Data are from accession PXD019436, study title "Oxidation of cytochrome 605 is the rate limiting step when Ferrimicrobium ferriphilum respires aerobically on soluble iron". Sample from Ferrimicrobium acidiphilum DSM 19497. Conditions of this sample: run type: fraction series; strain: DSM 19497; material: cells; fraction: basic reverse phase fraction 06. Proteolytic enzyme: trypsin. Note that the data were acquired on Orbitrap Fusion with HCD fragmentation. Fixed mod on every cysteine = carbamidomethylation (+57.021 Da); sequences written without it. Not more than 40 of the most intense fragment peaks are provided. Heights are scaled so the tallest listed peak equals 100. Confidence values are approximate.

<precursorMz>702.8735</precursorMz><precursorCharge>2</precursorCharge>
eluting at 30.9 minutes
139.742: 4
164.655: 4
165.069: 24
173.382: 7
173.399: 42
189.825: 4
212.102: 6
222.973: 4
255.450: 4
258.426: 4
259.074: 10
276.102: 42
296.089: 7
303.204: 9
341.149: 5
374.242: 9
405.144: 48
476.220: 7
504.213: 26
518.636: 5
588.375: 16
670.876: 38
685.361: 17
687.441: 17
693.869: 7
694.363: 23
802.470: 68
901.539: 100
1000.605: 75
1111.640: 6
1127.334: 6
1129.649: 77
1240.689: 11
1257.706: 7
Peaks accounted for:
- y3, 303.204
- y4, 374.242
- y6, 588.375
- y7, 687.441
- y8, 802.470
- y9, 901.539
- y10, 1000.605
- y11, 1129.649
- y12, 1257.706
- b2, 276.102
- b3, 405.144
- b4, 504.213
- y11-H2O, 1111.640
- y12-NH3, 1240.689
- b2-CH4SO, 212.102
- b2-NH3, 259.074
- a4, 476.220
- prec-CH4SO++, 670.876
- prec-H2O++, 693.869
- prec-NH3++, 694.363
Leading candidate: M[Oxidation]QEVVDVTIAGVK
Confidence in the match: 99%
Other candidates: -
PTMs: oxidation on M1 | Molecular formula: C60H105N15O21S | Intensity explained: 81% | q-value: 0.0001 | Source protein: Putative formate dehydrogenase (FEAC_13830, A0A0D8FUU6) | Protein positions: 1-13 | Species: Ferrimicrobium acidiphilum | Neutral mass: 1403.732 Da | Residues the ladder does not order: T8-I9, G11-K13